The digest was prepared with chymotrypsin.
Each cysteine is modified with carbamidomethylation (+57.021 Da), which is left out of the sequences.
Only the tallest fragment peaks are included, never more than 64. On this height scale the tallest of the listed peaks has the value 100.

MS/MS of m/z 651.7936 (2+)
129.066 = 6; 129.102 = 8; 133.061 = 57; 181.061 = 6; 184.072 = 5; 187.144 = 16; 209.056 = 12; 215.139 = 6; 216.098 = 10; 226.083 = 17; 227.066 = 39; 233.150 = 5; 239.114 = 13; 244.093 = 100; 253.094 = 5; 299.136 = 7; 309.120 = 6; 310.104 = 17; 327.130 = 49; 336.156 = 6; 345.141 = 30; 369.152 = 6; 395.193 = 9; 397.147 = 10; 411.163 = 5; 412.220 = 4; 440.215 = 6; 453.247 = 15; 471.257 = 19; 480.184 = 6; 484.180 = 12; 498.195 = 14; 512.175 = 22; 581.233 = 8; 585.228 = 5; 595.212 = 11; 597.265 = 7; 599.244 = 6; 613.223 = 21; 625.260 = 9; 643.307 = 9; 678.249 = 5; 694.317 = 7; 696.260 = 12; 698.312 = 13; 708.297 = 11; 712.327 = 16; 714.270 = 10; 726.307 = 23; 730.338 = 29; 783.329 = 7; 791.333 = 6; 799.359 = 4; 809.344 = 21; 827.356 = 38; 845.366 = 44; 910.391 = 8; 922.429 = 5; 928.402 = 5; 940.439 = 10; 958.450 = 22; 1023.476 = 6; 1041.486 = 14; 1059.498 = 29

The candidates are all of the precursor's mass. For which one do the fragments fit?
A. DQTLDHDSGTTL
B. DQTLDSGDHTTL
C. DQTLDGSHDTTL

The answer is B.

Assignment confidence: 99%
Peak annotations:
244.093  b2
327.130  b3-H2O
845.366  y8
227.066  b2-NH3
827.356  y8-H2O
345.141  b3
730.338  y7
1059.498  y10
958.450  y9
471.257  y4
226.083  b2-H2O
712.327  y7-H2O
453.247  y4-H2O
1041.486  y10-H2O
239.114  HT internal
940.439  y9-H2O
397.147  SGDH internal
216.098  a2
643.307  y6
215.139  y2-H2O
440.215  b4-H2O
411.163  GDHT internal
253.094  DH internal
233.150  y2